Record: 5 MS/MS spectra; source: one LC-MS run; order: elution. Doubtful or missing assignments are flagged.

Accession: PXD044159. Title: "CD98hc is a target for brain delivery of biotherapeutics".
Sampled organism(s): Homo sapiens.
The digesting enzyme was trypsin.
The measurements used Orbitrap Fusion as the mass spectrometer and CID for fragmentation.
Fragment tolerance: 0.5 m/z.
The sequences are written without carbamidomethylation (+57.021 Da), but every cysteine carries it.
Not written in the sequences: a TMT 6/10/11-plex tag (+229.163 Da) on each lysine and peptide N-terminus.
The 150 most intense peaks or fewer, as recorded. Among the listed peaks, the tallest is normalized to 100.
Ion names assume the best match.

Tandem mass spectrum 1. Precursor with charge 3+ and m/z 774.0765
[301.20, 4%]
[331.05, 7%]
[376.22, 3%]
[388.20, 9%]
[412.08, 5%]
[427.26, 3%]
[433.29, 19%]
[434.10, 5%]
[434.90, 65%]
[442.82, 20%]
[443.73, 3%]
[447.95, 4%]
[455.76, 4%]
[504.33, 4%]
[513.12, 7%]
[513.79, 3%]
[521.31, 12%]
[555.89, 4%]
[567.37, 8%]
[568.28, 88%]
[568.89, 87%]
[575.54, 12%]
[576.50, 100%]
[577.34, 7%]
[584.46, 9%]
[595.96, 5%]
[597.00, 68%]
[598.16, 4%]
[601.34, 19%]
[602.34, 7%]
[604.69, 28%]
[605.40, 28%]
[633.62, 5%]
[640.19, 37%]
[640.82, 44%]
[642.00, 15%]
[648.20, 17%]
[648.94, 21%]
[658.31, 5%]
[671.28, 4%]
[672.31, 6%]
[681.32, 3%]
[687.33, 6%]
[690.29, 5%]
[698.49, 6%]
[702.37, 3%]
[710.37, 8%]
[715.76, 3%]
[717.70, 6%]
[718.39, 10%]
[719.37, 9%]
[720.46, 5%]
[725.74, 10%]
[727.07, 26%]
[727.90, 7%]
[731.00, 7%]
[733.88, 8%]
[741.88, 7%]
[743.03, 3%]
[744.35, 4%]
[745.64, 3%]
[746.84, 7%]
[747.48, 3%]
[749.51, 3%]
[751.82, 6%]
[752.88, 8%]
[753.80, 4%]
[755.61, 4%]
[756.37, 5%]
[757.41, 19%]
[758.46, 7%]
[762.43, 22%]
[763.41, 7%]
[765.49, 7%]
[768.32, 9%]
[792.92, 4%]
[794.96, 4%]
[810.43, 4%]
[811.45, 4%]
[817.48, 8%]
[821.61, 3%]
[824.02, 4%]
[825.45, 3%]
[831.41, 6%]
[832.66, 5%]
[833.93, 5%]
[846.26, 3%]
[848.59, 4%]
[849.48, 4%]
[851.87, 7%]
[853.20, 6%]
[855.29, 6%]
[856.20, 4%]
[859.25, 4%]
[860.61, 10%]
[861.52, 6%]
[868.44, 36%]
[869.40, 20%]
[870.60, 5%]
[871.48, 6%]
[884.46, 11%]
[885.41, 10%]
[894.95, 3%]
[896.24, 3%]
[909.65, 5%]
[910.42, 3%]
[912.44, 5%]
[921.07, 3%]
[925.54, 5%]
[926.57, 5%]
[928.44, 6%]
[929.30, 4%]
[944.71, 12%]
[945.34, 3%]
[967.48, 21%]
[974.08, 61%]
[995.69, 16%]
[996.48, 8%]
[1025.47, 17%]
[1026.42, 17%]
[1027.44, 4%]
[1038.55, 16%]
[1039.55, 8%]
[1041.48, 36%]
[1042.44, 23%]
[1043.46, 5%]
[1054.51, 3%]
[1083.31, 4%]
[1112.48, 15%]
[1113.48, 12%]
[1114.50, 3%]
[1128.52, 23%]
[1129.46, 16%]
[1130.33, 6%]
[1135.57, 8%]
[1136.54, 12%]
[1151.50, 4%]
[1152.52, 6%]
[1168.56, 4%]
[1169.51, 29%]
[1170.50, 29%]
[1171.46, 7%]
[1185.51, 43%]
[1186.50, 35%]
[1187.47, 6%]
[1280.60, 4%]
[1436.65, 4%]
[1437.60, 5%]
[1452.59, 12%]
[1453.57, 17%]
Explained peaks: 376.22 y1, 433.29 y2, 504.33 y3, 601.34 y4, 658.31 y5, 868.44 y7, 434.90 y7++, 925.54 y8, 1038.55 y9, 1135.57 y10, 568.28 y10++, 597.00 y11++, 640.82 y12++, 725.74 y14++, 967.48 y19++, 995.69 y20++, 388.20 b2, 671.28 b5, 871.48 b7, 928.44 b8, 1041.48 b9, 1128.52 b10, 1185.51 b11, 1452.59 b14, 727.07 b14++, 860.61 b17++, 944.71 b19++, 768.32 parent-H2O+++, 434.10 y2 iso1, 602.34 y4 iso1, 869.40 y7 iso1, 929.30 b8 iso1, 1039.55 y9 iso1, 1042.44 b9 iso1, 1129.46 b10 iso1, 1186.50 b11 iso1
Suggested sequence: TGP[+15.9949]P[+15.9949]GP[+15.9949]SGISGPP[+15.9949]GPP[+15.9949]GPAGK
Reliability: very low, 35%
Other possibilities: TGPP[+15.9949]GP[+15.9949]SGISGP[+15.9949]P[+15.9949]GPP[+15.9949]GPAGK [very low, 20%]; TGP[+15.9949]P[+15.9949]GPSGISGP[+15.9949]P[+15.9949]GPP[+15.9949]GPAGK [very low, 15%]
These differ only in where the modification sits.

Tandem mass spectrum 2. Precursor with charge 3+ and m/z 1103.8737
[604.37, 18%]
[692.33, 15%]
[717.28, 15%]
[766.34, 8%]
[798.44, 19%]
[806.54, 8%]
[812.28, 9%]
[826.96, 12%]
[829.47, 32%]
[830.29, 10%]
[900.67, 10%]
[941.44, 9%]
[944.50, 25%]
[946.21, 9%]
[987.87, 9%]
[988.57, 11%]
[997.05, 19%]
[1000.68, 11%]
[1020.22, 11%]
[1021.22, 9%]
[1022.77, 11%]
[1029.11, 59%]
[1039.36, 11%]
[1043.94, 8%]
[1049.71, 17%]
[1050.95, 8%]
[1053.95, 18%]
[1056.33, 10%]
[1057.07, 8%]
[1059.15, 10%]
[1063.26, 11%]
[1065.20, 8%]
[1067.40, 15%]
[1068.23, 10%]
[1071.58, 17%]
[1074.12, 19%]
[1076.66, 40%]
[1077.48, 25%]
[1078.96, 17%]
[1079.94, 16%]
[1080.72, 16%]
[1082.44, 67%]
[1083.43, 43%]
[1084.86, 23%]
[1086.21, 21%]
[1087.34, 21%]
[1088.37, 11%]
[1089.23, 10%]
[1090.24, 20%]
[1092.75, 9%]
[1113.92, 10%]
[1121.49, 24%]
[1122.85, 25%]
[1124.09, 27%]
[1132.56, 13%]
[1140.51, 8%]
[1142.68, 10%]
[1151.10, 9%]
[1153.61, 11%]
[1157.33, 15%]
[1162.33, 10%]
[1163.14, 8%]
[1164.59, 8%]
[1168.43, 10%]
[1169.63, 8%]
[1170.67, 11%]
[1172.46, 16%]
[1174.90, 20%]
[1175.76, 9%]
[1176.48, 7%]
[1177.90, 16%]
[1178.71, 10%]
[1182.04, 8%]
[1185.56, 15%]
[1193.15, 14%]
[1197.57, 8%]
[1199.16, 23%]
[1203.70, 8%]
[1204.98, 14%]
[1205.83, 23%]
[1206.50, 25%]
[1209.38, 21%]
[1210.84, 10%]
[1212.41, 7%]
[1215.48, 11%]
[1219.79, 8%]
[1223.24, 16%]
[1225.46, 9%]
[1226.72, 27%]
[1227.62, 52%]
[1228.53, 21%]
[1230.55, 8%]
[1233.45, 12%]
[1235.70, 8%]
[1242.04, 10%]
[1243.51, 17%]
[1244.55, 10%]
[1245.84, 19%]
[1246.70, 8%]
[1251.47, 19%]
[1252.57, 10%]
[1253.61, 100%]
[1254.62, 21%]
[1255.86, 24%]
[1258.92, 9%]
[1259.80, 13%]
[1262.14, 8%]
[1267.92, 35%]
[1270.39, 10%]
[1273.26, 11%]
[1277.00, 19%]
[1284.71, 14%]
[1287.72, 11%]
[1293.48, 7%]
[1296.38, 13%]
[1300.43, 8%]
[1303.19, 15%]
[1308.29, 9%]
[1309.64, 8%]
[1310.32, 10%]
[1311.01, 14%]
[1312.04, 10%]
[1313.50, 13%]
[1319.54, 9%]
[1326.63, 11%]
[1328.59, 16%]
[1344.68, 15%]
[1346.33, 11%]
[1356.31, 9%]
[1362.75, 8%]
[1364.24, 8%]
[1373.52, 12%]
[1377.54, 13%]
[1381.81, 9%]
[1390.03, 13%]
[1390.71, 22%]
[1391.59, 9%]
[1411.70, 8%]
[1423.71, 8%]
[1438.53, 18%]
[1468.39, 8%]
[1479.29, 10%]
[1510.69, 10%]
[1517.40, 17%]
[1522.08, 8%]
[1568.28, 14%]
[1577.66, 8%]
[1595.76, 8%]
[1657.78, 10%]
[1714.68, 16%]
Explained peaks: 692.33 y6, 829.47 y7, 944.50 y8, 1227.62 y11, 1328.59 y12, 1595.76 y15, 798.44 y15++, 900.67 y17++, 1029.11 y20++, 604.37 b4, 1140.51 b10, 1253.61 b11, 1423.71 b13, 1510.69 b14, 1657.78 b15, 1714.68 b16, 1309.64 b25++, 1411.70 b27++, 1468.39 b28++, 1568.28 b30++, 1076.66 y21-H2O++, 830.29 y7 iso1, 1228.53 y11 iso1, 1254.62 b11 iso1
Suggested sequence: GFP[+15.9949]GPP[+15.9949]GPDGLP[+15.9949]GSM[+15.9949]GPP[+15.9949]GTPSVDHGFLVTR
Reliability: moderate, 70%
Other possibilities: none

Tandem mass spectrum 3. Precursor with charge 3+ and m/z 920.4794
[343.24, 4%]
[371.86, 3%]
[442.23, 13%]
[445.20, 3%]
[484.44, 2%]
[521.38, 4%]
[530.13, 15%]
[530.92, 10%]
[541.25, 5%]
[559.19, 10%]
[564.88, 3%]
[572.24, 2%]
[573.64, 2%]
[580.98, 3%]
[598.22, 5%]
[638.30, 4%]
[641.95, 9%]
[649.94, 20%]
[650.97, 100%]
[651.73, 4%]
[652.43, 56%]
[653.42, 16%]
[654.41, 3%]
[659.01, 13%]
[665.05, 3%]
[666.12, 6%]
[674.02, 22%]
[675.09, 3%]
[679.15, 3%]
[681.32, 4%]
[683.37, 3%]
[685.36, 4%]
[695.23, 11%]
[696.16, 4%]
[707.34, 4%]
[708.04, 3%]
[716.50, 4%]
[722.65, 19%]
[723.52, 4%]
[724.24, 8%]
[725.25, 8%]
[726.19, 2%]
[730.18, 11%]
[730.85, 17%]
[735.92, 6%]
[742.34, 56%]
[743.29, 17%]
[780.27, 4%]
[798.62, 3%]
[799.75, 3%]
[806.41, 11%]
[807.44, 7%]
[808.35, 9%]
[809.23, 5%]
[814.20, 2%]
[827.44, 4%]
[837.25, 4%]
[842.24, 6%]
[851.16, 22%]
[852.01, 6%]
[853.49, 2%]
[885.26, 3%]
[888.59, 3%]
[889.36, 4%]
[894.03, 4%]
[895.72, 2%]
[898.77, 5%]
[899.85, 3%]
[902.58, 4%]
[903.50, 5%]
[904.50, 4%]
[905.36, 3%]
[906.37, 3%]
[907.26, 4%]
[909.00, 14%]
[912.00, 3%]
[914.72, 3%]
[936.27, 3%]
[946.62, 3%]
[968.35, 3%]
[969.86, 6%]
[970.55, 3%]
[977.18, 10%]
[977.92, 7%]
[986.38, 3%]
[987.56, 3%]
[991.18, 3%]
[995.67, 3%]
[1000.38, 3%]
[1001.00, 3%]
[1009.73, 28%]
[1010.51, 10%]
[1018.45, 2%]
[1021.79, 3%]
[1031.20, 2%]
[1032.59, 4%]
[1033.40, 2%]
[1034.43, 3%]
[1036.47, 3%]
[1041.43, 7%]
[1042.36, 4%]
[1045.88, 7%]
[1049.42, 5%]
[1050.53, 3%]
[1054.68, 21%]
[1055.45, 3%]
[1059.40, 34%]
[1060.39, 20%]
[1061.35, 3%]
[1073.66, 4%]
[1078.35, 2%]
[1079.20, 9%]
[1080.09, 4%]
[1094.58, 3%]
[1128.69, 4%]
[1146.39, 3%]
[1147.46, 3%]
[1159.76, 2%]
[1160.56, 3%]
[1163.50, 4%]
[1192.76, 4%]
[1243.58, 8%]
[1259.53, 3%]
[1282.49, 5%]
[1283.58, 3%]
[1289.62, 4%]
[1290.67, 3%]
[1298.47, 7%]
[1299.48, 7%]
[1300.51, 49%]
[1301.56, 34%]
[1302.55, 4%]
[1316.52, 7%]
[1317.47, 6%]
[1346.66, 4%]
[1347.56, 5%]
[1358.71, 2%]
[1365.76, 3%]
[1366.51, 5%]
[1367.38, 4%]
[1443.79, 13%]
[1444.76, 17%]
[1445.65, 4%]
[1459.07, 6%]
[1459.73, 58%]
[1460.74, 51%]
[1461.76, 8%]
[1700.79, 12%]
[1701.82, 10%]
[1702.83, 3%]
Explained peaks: 572.24 y5, 742.34 y7, 889.36 y8, 1059.40 y10, 530.13 y10++, 1146.39 y11, 1300.51 y13, 650.97 y13++, 1054.68 y22++, 343.24 b1, 442.23 b2, 652.43 b4, 1032.59 b8, 1160.56 b10, 1289.62 b11, 1346.66 b12, 674.02 b12++, 1459.73 b13, 730.85 b13++, 1700.79 b16, 851.16 b16++, 1009.73 b19++, 724.24 y7-H2O, 1041.43 y10-H2O, 641.95 y13-H2O++, 653.42 b4 iso1, 743.29 y7 iso1, 1033.40 b8 iso1, 1060.39 y10 iso1, 1290.67 b11 iso1, 1301.56 y13 iso1, 1460.74 b13 iso1, 1701.82 b16 iso1
Suggested sequence: IVPLP[+15.9949]GPP[+15.9949]GAEGLPGSP[+15.9949]GFP[+15.9949]GPQGDR
Reliability: very low, 20%
Other possibilities: IVPLPGP[+15.9949]P[+15.9949]GAEGLPGSP[+15.9949]GFP[+15.9949]GPQGDR [very low, 10%]
These differ only in where the modification sits.

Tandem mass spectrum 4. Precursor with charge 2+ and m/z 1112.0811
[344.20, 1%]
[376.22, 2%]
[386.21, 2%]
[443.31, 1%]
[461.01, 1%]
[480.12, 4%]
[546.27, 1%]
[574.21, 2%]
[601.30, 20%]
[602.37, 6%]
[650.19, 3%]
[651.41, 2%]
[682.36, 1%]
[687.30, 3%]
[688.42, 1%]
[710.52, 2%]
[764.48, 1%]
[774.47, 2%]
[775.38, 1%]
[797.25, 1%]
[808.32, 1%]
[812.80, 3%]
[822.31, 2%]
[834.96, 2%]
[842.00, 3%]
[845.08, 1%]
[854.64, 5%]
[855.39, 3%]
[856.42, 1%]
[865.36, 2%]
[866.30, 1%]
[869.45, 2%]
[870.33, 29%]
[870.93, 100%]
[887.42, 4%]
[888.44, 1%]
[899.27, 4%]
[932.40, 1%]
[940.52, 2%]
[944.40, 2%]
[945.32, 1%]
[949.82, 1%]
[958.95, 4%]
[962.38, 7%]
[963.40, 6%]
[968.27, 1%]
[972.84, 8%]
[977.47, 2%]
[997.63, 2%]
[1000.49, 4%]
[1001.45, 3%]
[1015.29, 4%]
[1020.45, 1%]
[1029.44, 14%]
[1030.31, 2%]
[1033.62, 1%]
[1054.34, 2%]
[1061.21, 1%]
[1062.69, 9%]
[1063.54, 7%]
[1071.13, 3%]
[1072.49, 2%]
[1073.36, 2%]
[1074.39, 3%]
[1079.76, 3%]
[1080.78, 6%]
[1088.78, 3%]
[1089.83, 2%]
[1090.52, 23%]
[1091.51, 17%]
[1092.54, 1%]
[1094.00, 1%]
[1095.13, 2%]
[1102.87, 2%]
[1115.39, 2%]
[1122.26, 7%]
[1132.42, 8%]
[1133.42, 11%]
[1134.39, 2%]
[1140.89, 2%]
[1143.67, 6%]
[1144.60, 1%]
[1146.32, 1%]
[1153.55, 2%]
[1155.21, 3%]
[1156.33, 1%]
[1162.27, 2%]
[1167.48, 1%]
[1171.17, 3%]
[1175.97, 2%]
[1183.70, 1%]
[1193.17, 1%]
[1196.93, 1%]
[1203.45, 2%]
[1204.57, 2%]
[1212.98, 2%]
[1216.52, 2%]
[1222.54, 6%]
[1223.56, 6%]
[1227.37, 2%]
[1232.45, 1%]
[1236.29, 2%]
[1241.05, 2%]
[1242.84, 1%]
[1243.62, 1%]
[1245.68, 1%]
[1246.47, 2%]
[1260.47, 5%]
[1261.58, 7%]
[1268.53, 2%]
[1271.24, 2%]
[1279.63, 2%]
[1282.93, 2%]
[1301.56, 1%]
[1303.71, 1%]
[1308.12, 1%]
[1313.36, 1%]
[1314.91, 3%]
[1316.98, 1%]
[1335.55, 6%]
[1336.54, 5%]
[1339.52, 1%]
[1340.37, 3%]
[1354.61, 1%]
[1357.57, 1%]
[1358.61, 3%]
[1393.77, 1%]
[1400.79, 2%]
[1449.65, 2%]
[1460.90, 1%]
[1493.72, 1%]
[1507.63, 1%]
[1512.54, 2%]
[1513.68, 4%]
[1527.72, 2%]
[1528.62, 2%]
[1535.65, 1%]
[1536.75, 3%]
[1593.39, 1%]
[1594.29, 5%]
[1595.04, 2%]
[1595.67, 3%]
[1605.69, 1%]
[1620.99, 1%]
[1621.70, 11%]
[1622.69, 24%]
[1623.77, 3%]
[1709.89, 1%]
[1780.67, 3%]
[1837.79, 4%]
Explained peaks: 376.22 y1, 601.30 y3, 1001.45 y7, 1449.65 y11, 1536.75 y12, 574.21 b3, 687.30 b4, 887.42 b6, 944.40 b7, 1222.54 b9, 1335.55 b10, 1622.69 b13, 870.33 y6-H2O, 1261.58 y9-H2O, 1090.52 b8-NH3, 602.37 y3 iso1, 688.42 b4 iso1, 945.32 b7 iso1, 1091.51 b8-NH3 iso1, 1623.77 b13 iso1
Suggested sequence: ACLISLGYDIGN[+0.9840]DPQK
Reliability: low, 50%
Other possibilities: ACLISLGYDIGNDPQ[+0.9840]K [very low, 15%]
These differ only in where the modification sits.

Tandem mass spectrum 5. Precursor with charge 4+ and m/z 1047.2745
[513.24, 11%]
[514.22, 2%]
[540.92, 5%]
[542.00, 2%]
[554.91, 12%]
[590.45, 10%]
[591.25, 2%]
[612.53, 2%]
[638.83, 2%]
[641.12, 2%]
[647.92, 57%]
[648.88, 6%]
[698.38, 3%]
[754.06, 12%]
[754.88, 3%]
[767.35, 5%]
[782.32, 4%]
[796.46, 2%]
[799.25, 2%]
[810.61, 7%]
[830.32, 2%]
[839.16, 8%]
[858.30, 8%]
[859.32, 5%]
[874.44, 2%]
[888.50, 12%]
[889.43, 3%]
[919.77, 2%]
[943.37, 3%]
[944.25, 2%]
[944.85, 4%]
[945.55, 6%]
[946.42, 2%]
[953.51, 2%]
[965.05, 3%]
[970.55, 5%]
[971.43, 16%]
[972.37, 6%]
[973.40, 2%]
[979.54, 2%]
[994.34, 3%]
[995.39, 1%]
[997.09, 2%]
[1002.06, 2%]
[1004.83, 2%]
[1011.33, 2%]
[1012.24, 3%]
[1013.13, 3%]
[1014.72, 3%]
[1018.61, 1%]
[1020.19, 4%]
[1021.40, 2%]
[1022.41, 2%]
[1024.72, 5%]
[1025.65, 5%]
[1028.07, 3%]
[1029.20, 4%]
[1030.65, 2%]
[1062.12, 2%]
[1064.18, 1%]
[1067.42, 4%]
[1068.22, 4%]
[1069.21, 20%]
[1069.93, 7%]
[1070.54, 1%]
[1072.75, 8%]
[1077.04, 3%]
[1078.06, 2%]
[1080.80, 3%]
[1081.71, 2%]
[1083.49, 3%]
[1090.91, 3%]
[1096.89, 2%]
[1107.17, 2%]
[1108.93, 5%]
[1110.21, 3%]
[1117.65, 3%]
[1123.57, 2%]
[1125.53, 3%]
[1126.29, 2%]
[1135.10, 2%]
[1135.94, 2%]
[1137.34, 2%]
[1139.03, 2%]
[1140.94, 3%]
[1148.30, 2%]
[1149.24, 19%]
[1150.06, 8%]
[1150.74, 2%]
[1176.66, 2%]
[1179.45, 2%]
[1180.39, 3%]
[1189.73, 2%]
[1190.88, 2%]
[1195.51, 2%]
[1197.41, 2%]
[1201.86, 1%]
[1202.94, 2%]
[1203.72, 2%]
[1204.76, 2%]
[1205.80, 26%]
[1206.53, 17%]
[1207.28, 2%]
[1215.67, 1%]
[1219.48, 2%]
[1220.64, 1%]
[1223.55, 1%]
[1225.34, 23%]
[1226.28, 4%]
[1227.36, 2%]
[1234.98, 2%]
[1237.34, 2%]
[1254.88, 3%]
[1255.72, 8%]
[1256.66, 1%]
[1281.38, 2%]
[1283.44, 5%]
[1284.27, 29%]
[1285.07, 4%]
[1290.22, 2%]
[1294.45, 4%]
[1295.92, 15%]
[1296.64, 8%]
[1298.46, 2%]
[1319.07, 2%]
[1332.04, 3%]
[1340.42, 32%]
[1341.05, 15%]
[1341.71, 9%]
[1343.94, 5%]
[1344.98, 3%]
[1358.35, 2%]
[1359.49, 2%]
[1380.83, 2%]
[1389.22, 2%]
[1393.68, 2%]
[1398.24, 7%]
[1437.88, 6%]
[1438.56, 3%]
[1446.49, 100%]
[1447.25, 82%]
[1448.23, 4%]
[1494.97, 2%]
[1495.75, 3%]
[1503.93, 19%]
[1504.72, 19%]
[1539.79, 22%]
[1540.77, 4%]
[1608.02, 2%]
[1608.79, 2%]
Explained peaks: 1255.72 y21++, 1284.27 y22++, 1340.42 y23++, 1398.24 y24++, 1446.49 y25++, 1539.79 y27++, 1072.75 y28+++, 1225.34 y33+++, 513.24 b3, 698.38 b6, 858.30 b7, 971.43 b8, 554.91 b9++, 590.45 b10++, 647.92 b11++, 754.06 b13++, 1296.64 b23++, 1206.53 y20++ or y10-H2O, 514.22 b3 iso1, 859.32 b7 iso1, 972.37 b8 iso1
Suggested sequence: APDAGGCLHADPDLGVLCPTGCQLQEALLQQ[+0.9840]ERPIR
Reliability: very low, 30%
Other possibilities: APDAGGCLHADPDLGVLCPTGCQLQ[+0.9840]EALLQQERPIR [very low, 25%]; APDAGGCLHADPDLGVLCPTGCQLQEALLQ[+0.9840]QERPIR [very low, 20%]; APDAGGCLHADPDLGVLCPTGCQ[+0.9840]LQEALLQQERPIR [very low, 10%]
These differ only in where the modification sits.
Organism: Homo sapiens